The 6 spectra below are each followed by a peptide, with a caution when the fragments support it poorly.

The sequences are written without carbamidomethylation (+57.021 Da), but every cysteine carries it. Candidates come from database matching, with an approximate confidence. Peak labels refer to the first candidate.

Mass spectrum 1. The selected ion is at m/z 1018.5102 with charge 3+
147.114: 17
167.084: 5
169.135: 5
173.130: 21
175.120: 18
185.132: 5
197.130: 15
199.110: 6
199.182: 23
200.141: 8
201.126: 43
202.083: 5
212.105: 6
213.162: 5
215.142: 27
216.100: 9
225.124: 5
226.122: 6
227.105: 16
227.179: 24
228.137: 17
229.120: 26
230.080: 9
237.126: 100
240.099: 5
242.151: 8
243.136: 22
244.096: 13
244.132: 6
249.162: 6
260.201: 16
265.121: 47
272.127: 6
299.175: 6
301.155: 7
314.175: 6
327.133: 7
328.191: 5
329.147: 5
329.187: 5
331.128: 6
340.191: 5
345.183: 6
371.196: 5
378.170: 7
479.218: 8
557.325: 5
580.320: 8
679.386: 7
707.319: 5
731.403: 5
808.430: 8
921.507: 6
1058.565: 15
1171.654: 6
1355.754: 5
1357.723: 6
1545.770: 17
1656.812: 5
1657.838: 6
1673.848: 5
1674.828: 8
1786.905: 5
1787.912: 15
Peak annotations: none
Best match: no reliable match

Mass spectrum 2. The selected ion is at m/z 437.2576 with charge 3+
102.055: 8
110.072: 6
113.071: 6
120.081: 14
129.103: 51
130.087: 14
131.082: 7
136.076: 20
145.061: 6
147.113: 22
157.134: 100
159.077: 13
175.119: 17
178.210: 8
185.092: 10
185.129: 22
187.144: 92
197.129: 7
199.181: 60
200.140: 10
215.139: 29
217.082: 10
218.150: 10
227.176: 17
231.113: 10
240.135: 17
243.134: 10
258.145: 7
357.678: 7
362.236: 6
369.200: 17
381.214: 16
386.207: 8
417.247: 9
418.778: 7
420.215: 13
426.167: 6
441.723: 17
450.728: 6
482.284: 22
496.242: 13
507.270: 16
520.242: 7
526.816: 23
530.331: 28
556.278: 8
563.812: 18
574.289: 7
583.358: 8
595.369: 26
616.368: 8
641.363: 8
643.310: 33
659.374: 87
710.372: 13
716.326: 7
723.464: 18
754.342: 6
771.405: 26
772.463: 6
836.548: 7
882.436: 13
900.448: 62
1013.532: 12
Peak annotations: none
Best match: no confident match

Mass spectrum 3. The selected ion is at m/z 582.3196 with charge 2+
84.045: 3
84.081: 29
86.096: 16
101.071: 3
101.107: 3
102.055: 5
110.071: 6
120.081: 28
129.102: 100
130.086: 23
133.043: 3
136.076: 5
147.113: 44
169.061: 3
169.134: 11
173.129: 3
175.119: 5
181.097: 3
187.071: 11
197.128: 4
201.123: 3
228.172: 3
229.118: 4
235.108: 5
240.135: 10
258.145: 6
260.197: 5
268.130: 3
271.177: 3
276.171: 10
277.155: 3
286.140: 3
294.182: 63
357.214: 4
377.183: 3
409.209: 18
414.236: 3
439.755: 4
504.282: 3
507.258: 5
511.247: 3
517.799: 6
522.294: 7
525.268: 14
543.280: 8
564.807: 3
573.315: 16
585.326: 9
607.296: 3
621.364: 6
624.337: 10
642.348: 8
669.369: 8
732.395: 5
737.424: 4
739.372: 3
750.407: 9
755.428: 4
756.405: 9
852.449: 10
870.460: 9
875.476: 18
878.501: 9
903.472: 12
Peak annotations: imm(E-H2O) 84.045 | imm(K-NH3) 84.081 | imm(L/I) 86.096 | imm(K) 101.107 | a1 102.055 | imm(F) 120.081 | y1-H2O 129.102 | y1-NH3 130.086 | y1 147.113 | b2-H2O 169.061 | b2 187.071 | int EV-CO 201.123 | int VK 228.172 | int EV 229.118 | a3 258.145 | b3-H2O 268.130 | y2-H2O 276.171 | y2-NH3 277.155 | b3 286.140 | y2 294.182 | int VKE 357.214 | y3 409.209 | b4 414.236 | y7++ 439.755 | y4-H2O 504.282 | y9++ 517.799 | y4 522.294 | b5-H2O 525.268 | b5 543.280 | prec-H2O++ 573.315 | y5 621.364 | b6-H2O 624.337 | b6 642.348 | y6-H2O 732.395 | b7-H2O 737.424 | y6 750.407 | b7 755.428 | b8-H2O 852.449 | b8 870.460 | y7 878.501
Best match: EGVKEVLN(deam)FK
Reliability: 99%
Runners-up: -
Backbone bonds with an ion: 9 of 9 | Residues the ladder does not order: none

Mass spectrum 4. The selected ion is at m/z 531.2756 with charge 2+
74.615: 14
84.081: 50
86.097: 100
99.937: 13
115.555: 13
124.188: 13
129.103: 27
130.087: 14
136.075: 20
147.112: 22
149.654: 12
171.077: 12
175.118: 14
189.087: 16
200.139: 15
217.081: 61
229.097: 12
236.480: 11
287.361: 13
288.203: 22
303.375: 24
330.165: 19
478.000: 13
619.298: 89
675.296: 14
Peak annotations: imm(K-NH3) 84.081 | imm(L/I) 86.097 | y1-H2O 129.103 | y1-NH3 130.087 | y1 147.112 | a2 189.087 | b2 217.081 | b3 330.165 | y5 619.298
Best match: TDLIN(deam)EN(deam)IK
Reliability: 95%
Runners-up: -
Backbone bonds with an ion: 4 of 8 | Residues the ladder does not order: T1-D2, N5-I8

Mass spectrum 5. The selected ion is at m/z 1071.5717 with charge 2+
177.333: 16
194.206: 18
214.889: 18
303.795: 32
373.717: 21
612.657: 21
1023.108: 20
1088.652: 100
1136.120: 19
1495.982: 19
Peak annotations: none
Best match: no confident match

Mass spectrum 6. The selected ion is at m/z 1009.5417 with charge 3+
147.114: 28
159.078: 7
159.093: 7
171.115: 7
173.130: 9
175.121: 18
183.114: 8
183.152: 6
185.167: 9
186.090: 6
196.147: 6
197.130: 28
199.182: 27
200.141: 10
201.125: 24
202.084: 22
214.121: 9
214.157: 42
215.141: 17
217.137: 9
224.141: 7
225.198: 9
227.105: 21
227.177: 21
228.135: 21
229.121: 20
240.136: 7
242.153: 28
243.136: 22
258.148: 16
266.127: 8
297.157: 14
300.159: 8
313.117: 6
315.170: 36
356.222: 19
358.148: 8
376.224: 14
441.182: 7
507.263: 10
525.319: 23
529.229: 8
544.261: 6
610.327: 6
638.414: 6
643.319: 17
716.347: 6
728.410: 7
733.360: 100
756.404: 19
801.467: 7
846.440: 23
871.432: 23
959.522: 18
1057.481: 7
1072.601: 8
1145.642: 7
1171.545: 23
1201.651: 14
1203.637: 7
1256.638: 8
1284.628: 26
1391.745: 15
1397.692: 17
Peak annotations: y1 147.114 | y2-NH3 258.148 | int ISN-H2O 297.157 | int IDA 300.159 | int ISN 315.170 | int LIE 356.222 | int PEM 358.148 | y3 376.224 | y4 507.263 | b5 544.261 | b6 643.319 | y6-NH3 716.347 | a7 728.410 | y6 733.360 | b7 756.404 | y7 846.440 | b8 871.432 | y8 959.522 | b10 1057.481 | y9 1072.601 | b11 1171.545 | y10 1201.651 | a12 1256.638 | b12 1284.628 | y25++ 1391.745 | b13 1397.692
Best match: SREGNVIDADNLISNLIELIIPEMTQK with an M+1 precursor
Reliability: 55%
Runners-up: SREGNVIDADNLISN(deam)LIELIIPEMTQK (confidence 35%)

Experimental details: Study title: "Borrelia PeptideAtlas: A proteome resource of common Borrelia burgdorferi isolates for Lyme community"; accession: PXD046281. The sample was obtained from Borreliella burgdorferi.